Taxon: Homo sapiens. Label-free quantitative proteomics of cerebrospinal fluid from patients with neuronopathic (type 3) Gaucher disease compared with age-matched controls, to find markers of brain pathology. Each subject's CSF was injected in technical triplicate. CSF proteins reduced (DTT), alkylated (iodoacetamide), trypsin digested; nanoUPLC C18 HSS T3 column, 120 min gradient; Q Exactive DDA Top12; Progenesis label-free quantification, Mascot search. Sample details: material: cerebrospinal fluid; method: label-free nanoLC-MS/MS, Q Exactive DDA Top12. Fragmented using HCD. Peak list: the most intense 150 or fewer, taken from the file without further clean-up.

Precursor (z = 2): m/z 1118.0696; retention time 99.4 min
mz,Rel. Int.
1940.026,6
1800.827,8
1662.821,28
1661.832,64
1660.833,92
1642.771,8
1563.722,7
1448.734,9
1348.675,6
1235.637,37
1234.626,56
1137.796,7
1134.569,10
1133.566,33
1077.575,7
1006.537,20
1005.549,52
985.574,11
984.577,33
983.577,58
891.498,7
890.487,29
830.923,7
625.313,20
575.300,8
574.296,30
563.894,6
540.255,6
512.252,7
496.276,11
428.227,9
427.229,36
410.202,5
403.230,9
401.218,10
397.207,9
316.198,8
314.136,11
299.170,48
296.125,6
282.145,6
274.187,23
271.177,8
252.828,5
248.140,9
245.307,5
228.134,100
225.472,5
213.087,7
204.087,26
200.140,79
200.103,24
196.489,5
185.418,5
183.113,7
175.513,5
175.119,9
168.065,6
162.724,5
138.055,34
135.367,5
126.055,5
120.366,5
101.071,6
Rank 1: NLAQFPDTITGADTSSLVEVR selected as M+1
Probability correct: 90%
PTMs: none
Calculated monoisotopic mass: 2233.1226 Da
Share of listed intensity explained: 62%
Taxon: Homo sapiens
Ion assignments: 175.119 -> y1; 274.187 -> y2; 403.230 -> y3; 890.487 -> y8; 1133.566 -> y11; 1234.626 -> y12; 1448.734 -> y14; 1660.833 -> y16; 830.923 -> y16++; 228.134 -> b2; 299.170 -> b3; 427.229 -> b4; 574.296 -> b5; 282.145 -> b3-NH3; 410.202 -> b4-NH3; 200.140 -> a2; 271.177 -> a3; 200.103 -> internal AQ; 213.087 -> internal PD; 296.125 -> internal PDT-H2O; 314.136 -> internal PDT; 101.071 -> imm Q; 575.300 -> b5 M+1; 891.498 -> y8 M+1; 1134.569 -> y11 M+1; 1235.637 -> y12 M+1; 1661.832 -> y16 M+1